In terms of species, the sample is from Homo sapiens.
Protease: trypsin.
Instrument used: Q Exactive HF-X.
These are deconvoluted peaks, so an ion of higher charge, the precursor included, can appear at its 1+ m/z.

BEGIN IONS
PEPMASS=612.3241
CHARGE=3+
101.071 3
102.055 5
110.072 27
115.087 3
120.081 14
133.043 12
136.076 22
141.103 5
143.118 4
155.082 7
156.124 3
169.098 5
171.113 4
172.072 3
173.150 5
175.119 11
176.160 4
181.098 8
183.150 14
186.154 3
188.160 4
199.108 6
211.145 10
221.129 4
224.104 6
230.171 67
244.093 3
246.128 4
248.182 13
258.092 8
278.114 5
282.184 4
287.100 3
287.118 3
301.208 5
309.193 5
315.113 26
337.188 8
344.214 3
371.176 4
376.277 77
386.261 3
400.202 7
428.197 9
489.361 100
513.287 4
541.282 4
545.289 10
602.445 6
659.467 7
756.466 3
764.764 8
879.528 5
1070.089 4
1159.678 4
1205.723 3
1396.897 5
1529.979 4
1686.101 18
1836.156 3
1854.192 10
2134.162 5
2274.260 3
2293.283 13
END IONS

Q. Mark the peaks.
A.
* 376.28 = y(1) +K(tmt)
* 489.36 = y(2) +I
* 602.45 = y(3) +I
* 659.47 = y(4) +G
* 155.08 = b(2) +GP
* 315.11 = b(3) +C(cam)
* 428.20 = b(4) +I
* 541.28 = b(5) +I
* 287.12 = a(3)
* 400.20 = a(4)
* 513.29 = a(5)
* 287.10 = int. DNG
* 371.18 = int. PC(cam)I
* 102.06 = Imm-E
* 133.04 = Imm-C(cam)
* 136.08 = Imm-Y
* 230.17 = cleaved tag

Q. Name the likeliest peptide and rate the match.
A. GPC(cam)IIYNEDNGIIK(tmt), probability 99%